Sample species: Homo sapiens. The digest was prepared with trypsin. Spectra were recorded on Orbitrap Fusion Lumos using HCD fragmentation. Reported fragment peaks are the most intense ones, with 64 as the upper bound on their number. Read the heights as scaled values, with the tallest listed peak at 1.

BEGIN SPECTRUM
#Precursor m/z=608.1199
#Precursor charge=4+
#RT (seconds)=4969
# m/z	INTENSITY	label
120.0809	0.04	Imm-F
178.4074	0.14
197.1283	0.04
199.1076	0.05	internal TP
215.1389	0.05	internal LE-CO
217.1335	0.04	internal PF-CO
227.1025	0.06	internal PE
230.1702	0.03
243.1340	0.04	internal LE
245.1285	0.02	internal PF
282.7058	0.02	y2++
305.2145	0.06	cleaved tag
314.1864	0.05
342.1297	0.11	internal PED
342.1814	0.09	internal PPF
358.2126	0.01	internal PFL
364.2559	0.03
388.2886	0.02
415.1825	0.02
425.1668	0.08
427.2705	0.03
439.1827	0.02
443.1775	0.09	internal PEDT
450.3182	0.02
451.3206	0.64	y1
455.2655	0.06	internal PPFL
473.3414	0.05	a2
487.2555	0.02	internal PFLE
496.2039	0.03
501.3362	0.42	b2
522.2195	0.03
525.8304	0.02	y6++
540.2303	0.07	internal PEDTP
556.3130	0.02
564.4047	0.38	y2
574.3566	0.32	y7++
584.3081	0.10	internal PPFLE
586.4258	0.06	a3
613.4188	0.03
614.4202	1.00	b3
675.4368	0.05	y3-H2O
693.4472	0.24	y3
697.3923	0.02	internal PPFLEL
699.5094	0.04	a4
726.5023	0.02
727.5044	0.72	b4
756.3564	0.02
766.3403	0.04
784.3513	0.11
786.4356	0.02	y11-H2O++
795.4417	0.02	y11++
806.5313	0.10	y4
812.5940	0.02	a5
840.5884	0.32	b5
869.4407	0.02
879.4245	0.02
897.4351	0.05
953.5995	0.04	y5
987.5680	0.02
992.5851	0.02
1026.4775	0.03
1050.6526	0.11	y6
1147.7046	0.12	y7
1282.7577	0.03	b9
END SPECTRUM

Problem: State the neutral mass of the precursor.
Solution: M = (m/z − 1.00728) × 4 = 2428.450 Da.

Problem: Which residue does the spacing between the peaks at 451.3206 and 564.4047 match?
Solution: It works out to 113.0841, which fits leucine or isoleucine (L/I) (residue mass 113.0841).

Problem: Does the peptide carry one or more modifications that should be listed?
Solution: Yes, the peptide carries a TMTpro tag on the N-terminus and a TMTpro tag on K16.

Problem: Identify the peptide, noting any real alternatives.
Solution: [TMTpro]-PVILLPEDTPPFLELK[TMTpro]
ID confidence: confident

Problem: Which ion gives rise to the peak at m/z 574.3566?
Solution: The peak at m/z 574.3566 is y7++: the last 7 residues (PPFLELK), charge 2+.

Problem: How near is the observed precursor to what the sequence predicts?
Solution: Theory gives m/z 608.1192; the error is then +1.1 ppm.

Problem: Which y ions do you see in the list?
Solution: y1, y2, y3, y4, y5, y6, y7 and y11.

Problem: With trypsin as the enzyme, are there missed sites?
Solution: No site was missed.